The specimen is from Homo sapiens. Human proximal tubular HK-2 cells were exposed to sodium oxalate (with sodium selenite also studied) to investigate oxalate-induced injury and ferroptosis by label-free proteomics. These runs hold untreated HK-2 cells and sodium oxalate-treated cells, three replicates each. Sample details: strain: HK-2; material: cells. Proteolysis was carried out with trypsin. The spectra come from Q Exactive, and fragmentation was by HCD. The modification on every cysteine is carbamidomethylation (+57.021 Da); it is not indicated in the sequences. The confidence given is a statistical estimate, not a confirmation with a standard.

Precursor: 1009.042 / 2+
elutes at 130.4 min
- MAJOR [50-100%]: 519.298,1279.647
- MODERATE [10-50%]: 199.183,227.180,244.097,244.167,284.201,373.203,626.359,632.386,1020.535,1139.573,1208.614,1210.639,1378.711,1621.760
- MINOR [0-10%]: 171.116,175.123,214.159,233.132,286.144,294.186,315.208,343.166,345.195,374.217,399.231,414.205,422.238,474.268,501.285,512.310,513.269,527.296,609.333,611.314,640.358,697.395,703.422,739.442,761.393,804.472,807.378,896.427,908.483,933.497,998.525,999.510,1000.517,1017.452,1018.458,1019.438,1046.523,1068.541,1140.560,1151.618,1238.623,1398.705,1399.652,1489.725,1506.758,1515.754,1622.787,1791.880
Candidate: VPTGFSAFPFELLHTPEK
Confidence: 0.40
Peaks accounted for: y3 = 373.203, y5 = 611.314, precursor-NH3^2+ = 1000.517, y10 = 1210.639, y13 = 1515.754